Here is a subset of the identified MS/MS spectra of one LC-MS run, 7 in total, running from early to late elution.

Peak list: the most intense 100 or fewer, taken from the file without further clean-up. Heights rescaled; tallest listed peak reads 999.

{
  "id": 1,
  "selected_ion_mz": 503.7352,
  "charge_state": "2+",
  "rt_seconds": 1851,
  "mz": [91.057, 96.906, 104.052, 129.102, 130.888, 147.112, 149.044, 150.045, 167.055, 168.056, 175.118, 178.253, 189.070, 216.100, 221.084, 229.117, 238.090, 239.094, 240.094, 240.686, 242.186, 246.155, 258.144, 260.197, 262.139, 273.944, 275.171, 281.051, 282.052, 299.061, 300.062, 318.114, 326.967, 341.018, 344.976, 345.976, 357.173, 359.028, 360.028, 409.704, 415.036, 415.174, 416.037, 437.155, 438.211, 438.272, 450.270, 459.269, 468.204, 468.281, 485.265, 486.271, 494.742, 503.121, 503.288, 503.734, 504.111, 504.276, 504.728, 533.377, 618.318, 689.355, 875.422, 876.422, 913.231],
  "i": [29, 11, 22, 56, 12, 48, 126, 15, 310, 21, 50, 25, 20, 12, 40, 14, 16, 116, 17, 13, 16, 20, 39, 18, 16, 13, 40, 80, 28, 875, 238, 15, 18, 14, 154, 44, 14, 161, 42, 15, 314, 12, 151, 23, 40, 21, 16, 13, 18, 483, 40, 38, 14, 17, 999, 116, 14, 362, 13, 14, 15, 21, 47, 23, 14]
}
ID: MGEADKEAR
Confidence: 90%
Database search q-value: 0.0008 | Order not shown by the fragments: D5-E7
Matched peaks: 104.052 is immonium M, 175.118 is y1, 189.070 is b2, 246.155 is y2, 318.114 is b3, 409.704 is y7^2+, 438.211 is y8^2+, 503.734 is parent^2+, 618.318 is y5, 689.355 is y6, 875.422 is y8, 876.422 is y8 isotope

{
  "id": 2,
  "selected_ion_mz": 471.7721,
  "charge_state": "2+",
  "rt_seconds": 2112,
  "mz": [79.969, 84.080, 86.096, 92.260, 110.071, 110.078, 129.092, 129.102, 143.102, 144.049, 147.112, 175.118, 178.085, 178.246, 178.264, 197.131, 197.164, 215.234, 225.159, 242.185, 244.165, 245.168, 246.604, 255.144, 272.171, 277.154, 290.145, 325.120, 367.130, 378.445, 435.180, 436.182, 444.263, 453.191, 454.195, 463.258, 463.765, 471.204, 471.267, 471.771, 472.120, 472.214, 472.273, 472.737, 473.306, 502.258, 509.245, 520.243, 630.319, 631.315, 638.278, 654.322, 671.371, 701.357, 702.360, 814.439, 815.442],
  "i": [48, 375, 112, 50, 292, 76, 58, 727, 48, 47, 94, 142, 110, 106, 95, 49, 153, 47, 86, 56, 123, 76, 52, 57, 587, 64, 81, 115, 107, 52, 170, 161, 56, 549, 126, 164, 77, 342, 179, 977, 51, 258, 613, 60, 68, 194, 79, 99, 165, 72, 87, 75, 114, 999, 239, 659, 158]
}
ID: KLAQTEPR
Confidence: 99%
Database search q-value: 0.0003 | Order not shown by the fragments: T5-E6
Matched peaks: 84.080 is immonium K-NH3, 86.096 is immonium L/I, 175.118 is y1, 225.159 is b2-NH3, 242.185 is b2, 255.144 is y2-NH3, 272.171 is y2, 463.258 is parent-NH3^2+, 471.771 is parent^2+, 472.273 is parent^2+ isotope, 502.258 is y4, 630.319 is y5, 671.371 is b6, 701.357 is y6, 702.360 is y6 isotope, 814.439 is y7, 815.442 is y7 isotope

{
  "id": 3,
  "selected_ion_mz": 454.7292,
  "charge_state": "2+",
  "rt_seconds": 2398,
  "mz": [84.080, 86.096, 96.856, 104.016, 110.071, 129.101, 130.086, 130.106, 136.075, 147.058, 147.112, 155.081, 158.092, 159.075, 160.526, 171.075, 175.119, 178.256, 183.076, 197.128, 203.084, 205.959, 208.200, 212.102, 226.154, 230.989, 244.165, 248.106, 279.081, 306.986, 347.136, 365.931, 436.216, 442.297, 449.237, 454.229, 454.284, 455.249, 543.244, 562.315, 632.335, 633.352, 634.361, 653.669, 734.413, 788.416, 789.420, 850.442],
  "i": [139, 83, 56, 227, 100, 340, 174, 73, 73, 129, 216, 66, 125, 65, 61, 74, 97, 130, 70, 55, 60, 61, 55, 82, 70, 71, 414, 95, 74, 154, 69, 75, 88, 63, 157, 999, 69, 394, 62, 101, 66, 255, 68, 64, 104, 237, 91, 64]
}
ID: C[+71.0371]TAIGSGTK
Confidence: 90%
Matched peaks: 84.080 is immonium K-NH3, 86.096 is immonium L/I, 129.101 is y1-H2O, 130.086 is y1-NH3, 130.106 is y1-H2O isotope, 147.058 is a1, 147.112 is y1, 248.106 is a2, 347.136 is b3, 449.237 is y5, 562.315 is y6, 633.352 is y7, 634.361 is y7 isotope

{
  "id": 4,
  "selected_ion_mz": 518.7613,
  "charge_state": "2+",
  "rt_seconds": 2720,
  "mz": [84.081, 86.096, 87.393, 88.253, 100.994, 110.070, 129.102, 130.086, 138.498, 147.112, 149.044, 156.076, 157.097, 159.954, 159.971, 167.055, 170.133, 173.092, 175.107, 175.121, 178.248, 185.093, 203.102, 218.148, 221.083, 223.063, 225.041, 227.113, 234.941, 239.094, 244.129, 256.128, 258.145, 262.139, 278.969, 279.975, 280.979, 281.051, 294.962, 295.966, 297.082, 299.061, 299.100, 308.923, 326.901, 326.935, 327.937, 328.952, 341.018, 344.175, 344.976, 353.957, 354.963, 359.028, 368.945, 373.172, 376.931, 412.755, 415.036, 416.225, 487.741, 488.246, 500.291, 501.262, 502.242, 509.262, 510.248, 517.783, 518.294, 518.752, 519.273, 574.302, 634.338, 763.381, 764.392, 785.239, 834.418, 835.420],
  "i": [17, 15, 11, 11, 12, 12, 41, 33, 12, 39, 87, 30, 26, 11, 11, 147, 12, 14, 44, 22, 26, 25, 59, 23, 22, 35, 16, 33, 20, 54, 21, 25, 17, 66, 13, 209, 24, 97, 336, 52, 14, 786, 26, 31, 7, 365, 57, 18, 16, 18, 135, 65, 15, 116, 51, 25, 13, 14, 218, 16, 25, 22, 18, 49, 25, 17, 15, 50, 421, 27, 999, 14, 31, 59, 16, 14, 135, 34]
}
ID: TTAEDTSIAK
Confidence: 90%
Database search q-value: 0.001 | Order not shown by the fragments: D5-I8
Matched peaks: 84.081 is immonium K-NH3, 86.096 is immonium L/I, 129.102 is y1-H2O, 130.086 is y1-NH3, 147.112 is y1, 175.107 is a2, 185.093 is b2-H2O, 203.102 is b2, 218.148 is y2, 256.128 is b3-H2O, 510.248 is parent-NH3^2+, 634.338 is y6, 763.381 is y7, 834.418 is y8, 835.420 is y8 isotope

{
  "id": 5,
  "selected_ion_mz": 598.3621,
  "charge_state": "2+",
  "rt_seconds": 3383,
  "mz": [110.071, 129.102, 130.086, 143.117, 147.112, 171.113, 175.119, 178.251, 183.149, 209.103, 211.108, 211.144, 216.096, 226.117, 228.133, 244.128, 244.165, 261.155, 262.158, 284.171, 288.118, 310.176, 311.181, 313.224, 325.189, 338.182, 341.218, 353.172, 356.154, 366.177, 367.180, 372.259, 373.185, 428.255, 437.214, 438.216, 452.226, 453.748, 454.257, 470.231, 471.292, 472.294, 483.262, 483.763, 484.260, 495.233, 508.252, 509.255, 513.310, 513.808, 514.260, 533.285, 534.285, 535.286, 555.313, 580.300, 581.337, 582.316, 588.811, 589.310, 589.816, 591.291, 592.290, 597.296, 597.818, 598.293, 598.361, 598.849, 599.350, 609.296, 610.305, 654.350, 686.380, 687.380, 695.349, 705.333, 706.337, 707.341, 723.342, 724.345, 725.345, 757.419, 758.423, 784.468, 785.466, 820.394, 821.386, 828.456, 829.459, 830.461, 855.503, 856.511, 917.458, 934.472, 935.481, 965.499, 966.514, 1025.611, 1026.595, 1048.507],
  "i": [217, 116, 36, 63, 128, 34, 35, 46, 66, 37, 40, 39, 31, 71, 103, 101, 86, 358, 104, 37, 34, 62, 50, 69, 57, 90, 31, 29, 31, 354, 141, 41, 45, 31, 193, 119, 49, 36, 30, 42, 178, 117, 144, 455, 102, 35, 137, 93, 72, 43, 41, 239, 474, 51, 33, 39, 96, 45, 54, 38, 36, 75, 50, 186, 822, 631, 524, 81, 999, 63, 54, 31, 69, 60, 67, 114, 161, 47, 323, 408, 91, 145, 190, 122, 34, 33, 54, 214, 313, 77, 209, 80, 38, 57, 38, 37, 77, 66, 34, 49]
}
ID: GLGIAGQQVKPK
Confidence: 90%
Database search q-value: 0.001 | Order not shown by the fragments: G1-L2, G6-V9
Matched peaks: 129.102 is y1-H2O, 130.086 is y1-NH3, 143.117 is a2, 147.112 is y1, 171.113 is b2, 228.133 is b3, 244.165 is y2, 313.224 is a4, 341.218 is b4, 372.259 is y3, 428.255 is y8^2+, 513.310 is y10^2+, 513.808 is y10^2+ isotope, 580.300 is b7-NH3, 598.361 is parent^2+, 784.468 is y7, 785.466 is y7 isotope, 855.503 is y8, 856.511 is y8 isotope, 1025.611 is y10

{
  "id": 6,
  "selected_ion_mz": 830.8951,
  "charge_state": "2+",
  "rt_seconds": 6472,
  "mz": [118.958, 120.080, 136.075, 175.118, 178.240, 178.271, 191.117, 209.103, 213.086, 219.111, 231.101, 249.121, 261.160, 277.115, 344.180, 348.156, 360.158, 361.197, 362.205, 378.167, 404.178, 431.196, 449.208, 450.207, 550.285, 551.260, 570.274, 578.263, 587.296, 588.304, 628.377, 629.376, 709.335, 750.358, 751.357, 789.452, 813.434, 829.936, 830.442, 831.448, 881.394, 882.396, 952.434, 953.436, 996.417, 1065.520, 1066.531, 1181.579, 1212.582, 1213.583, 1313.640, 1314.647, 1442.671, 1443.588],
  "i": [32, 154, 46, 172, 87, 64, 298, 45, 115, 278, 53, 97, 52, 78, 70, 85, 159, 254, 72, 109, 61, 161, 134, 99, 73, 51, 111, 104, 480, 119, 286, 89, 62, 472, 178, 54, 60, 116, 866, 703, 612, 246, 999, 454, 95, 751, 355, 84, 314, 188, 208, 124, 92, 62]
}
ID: AFETFLAMYPEWR
Confidence: 99%
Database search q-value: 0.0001 | Order not shown by the fragments: A1-F2, P10-E11
Matched peaks: 120.080 is immonium F, 136.075 is immonium Y, 175.118 is y1, 191.117 is a2, 219.111 is b2, 249.121 is TF internal, 261.160 is FL internal, 348.156 is b3, 360.158 is FET-H2O internal, 361.197 is y2, 362.205 is TFL internal, 378.167 is FET internal, 431.196 is b4-H2O, 449.208 is b4, 570.274 is y4-NH3, 578.263 is b5-H2O, 587.296 is y4, 588.304 is y4 isotope, 750.358 is y5, 751.357 is y5 isotope, 881.394 is y6, 882.396 is y6 isotope, 952.434 is y7, 953.436 is y7 isotope, 1065.520 is y8, 1066.531 is y8 isotope, 1212.582 is y9, 1213.583 is y9 isotope, 1313.640 is y10, 1314.647 is y10 isotope, 1442.671 is y11

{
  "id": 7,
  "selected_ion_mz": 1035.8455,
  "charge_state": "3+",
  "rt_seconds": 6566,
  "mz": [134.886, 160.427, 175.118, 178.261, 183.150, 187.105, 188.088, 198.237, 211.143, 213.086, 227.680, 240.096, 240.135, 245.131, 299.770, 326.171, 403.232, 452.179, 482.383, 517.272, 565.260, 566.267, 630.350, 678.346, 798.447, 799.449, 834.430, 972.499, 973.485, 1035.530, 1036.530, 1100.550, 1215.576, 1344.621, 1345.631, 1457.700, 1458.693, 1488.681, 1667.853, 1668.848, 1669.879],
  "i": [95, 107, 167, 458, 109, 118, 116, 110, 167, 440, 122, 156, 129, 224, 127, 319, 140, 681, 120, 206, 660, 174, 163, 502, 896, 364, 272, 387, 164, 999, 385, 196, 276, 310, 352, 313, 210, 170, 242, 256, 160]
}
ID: [-17.0265]-QQPDLLSEQTAPFPILEDQC[+71.0371]PALNLDR
Confidence: 90%
Matched peaks: 175.118 is y1, 183.150 is PI-CO internal, 211.143 is PI internal, 213.086 is PD internal, 240.096 is b2, 326.171 is PDL internal, 403.232 is y3, 452.179 is b4, 517.272 is y4, 565.260 is b5, 566.267 is b5 isotope, 630.350 is y5, 678.346 is b6, 798.447 is y7, 799.449 is y7 isotope, 834.430 is y14^2+, 972.499 is y8, 1100.550 is y9, 1215.576 is y10, 1344.621 is y11, 1345.631 is y11 isotope, 1457.700 is y12, 1458.693 is y12 isotope, 1667.853 is y14, 1668.848 is y14 isotope

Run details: Sample details: organism: Saccharomyces cerevisiae. The enzyme used for digestion was trypsin. Fragmentation method: HCD.